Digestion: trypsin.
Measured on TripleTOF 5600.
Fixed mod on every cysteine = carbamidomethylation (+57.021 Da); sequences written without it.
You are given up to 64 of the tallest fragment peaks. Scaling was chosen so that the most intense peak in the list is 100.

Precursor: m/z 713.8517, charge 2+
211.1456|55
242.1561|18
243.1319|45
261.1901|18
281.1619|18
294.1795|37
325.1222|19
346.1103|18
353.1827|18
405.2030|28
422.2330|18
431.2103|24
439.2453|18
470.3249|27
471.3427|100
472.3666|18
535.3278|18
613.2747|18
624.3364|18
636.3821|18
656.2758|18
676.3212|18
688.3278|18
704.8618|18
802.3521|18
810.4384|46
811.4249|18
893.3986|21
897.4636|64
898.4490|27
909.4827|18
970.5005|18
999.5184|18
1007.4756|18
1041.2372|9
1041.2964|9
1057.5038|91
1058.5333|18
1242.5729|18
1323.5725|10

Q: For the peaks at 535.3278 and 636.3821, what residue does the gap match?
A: Difference 101.0543, in line with threonine (T) (residue mass 101.0477).

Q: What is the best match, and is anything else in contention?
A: LAGQCSSSTIQFK (prob. 0.99)

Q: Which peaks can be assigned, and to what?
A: 294.1795 (y(2)), 422.2330 (y(3)), 535.3278 (y(4)), 636.3821 (y(5)), 810.4384 (y(7)), 897.4636 (y(8)), 1057.5038 (y(9)), 1242.5729 (y(11)), 613.2747 (y(11)-NH3++), 353.1827 (b(4)-NH3), 704.8618 (parent-H2O++)

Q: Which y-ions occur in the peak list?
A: y2, y3, y4, y5, y7, y8, y9 and y11.

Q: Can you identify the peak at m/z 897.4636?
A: It is y(8) at m/z 897.4636: the last 8 residues (SSSTIQFK), charge 1+.